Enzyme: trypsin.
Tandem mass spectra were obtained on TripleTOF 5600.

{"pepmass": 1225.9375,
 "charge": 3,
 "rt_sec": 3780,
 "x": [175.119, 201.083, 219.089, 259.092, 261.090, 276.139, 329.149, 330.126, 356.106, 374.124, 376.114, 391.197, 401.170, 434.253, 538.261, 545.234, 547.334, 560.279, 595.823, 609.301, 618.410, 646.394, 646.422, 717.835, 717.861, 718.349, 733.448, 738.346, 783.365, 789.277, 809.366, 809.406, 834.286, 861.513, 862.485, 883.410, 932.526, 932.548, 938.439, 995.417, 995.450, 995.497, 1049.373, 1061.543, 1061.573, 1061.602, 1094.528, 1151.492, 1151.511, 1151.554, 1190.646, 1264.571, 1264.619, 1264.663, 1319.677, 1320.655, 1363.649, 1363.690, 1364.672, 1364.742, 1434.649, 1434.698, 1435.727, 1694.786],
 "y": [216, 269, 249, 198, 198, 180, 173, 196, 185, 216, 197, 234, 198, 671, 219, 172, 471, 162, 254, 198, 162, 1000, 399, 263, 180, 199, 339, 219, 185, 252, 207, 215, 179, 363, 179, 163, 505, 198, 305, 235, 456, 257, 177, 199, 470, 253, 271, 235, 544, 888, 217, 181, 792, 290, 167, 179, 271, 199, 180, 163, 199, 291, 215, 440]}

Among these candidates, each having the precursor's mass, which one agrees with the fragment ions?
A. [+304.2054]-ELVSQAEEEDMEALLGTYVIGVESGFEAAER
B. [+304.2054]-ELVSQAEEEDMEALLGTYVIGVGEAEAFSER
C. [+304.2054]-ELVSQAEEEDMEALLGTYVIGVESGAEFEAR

B
Per candidate, the matched b and y ions number 15 for A, 21 for B and 15 for C.

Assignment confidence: 0.99
Ion assignments: 175.119 -> y1+ | 391.197 -> y3+ | 538.261 -> y4+ | 609.301 -> y5+ | 738.346 -> y6+ | 809.366 -> y7+ | 938.439 -> y8+ | 995.450 -> y9+ | 1094.528 -> y10+ | 1151.511 -> y11+ | 1264.619 -> y12+ | 1363.690 -> y13+ | 434.253 -> b1+ | 547.334 -> b2+ | 733.448 -> b4+ | 861.513 -> b5+ | 932.526 -> b6+ | 1061.573 -> b7+ | 1319.677 -> b9+ | 1434.698 -> b10+ | 1694.786 -> b12+ | 1363.649 -> y25-H2O++ | 618.410 -> a3+ | 259.092 -> internal EE | 261.090 -> internal ME | 329.149 -> internal QAE | 374.124 -> internal EED | 401.170 -> internal EAEA